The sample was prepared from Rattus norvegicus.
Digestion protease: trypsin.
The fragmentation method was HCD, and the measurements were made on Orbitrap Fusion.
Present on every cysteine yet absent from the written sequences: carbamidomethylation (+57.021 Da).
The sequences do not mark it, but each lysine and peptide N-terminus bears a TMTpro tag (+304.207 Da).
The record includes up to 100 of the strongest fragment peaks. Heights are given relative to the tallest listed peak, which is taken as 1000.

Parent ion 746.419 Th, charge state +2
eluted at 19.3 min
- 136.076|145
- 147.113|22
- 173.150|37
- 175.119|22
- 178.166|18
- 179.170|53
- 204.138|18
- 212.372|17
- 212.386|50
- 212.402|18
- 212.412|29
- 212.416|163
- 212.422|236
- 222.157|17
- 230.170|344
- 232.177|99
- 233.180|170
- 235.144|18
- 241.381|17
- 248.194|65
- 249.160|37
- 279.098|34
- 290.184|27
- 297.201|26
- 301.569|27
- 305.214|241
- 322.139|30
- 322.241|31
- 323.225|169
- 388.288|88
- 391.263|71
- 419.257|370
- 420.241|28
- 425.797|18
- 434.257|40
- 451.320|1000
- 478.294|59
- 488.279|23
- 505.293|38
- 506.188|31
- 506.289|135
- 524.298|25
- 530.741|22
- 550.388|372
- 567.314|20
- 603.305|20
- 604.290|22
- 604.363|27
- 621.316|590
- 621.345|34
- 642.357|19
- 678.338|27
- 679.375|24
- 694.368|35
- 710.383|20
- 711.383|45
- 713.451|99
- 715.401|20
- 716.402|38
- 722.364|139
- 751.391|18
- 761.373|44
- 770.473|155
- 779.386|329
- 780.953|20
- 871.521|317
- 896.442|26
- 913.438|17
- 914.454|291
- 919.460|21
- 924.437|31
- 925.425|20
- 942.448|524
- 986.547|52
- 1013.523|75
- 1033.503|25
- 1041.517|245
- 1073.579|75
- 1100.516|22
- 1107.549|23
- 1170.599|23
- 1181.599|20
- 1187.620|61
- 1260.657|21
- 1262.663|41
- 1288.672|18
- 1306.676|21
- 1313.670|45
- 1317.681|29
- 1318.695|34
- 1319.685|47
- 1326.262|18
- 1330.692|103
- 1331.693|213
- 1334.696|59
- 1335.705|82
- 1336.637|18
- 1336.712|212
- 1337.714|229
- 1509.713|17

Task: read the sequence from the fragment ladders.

For precursor m/z 746.419 and charge 2+: neutral mass 1490.823 Da.

Start at 19.018 (water plus a proton) and follow the y series from the C-terminus:
y1 451.320: +432.302 = K(+304.21)
y2 550.388: +99.068 = V
y3 713.451: +163.063 = Y
y4 770.473: +57.022 = G
y5 871.521: +101.048 = T
y6 986.547: +115.026 = D
y7 1073.579: +87.032 = S
Delta (MH+ - last y): 418.25 = N with the terminal +304.21

Reading the b ions from the N-terminus, with a proton (1.007) as the start:
b1 419.257: +418.250 = N with the terminal +304.21
b2 506.289: +87.032 = S
b3 621.316: +115.027 = D
b4 722.364: +101.048 = T
b5 779.386: +57.022 = G
b6 942.448: +163.062 = Y
b7 1041.517: +99.069 = V
The gap from the last b ion to the whole peptide (MH+, less water) is 432.30, which corresponds to K(+304.21)

The peptide assignment is NSDTGYVK, for which the calculated mass is 1490.823 Da.

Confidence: secure, 99%
Peak identities:
imm. Y	136.076
whole tag	305.214
TGY internal	322.139
a1	391.263
b1	419.257
y1	451.320
a2	478.294
b2-H2O	488.279
b2	506.289
y2	550.388
b3-H2O	603.305
b3-NH3	604.290
b3	621.316
a4	694.368
y3	713.451
b4	722.364
a5	751.391
b5-H2O	761.373
y4	770.473
b5	779.386
y5	871.521
a6	914.454
b6-H2O	924.437
b6-NH3	925.425
b6	942.448
y6	986.547
a7	1013.523
b7	1041.517
y7	1073.579